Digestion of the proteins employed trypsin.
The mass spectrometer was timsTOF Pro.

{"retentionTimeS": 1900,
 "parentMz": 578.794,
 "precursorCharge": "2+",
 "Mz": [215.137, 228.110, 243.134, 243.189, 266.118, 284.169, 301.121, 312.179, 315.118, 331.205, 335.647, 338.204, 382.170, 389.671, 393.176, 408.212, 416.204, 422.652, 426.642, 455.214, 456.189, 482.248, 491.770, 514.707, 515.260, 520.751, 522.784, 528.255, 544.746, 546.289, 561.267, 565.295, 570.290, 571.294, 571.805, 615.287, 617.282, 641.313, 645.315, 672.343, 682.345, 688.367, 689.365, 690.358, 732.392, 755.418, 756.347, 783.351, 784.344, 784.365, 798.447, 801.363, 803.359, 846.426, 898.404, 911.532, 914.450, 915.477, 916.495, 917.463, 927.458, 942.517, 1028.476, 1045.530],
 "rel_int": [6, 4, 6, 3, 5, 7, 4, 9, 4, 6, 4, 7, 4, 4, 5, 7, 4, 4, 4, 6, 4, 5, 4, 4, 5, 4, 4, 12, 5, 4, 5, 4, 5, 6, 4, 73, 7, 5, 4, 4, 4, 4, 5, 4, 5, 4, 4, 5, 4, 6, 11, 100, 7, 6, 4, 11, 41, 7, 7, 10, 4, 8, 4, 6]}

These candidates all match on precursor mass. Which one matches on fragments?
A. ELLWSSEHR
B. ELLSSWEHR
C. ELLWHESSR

Option A. How many b and y ions match? 6 for A, 4 for B and 4 for C.

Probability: 0.99
Peak annotations:
m/z 312.179: y2 +HR
m/z 528.255: y4 +SE
m/z 615.287: y5 +S
m/z 801.363: y6 +W
m/z 914.450: y7 +L
m/z 243.134: b2 +EL
m/z 783.351: y6-H2O
m/z 784.344: y6-NH3
m/z 338.204: b3-H2O
m/z 215.137: a2